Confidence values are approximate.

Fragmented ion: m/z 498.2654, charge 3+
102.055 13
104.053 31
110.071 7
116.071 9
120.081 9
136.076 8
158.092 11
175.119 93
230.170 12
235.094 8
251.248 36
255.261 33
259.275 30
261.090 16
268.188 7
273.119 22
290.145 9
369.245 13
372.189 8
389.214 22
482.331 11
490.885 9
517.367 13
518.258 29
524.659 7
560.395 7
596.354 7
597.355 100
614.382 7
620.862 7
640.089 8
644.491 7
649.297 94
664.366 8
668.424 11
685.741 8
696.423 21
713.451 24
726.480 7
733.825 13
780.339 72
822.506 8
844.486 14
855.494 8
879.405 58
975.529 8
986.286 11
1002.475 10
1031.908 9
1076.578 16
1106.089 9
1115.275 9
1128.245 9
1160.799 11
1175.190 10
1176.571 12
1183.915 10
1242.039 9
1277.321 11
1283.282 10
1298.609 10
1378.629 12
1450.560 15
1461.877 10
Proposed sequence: (+229.16)-RLDVMMEVDR [confident, 99%]
Modified residues: a TMT 6/10/11-plex tag on the N-terminus; Elemental formula: C59[13C]4H110N17[15N]O19S2; Theoretical neutral mass: 1491.7741 Da; Bond coverage: 7 of 9; Source protein: Cilia- and flagella-associated protein 45 (MGAL_10B036346, A0A8B6EZW6); Protein positions: 237-246; Stretches of unproven order: R1-D3
Fragment annotation:
102.055 → imm(E)
104.053 → imm(M)
158.092 → y1-17
175.119 → y1
230.170 → cleaved tag
261.090 → internal ME
273.119 → y2-17
290.145 → y2
372.189 → y3-17
389.214 → y3
482.331 → b2-17
518.258 → y4
597.355 → b3-17
614.382 → b3
649.297 → y5
696.423 → b4-17
713.451 → b4
780.339 → y6
844.486 → b5
879.405 → y7
975.529 → b6

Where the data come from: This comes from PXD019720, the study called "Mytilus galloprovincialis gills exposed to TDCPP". This one is from Mytilus galloprovincialis. Sample details: run type: fraction series; material: gills; mixed conditions: control, solvent control (acetone) and TDCPP 10 µg/L at 7 and 28 days; extract: high pH reversed-phase peptide fraction; fraction: fraction 4. The protease used was trypsin. The instrument in this experiment was LTQ Orbitrap Elite.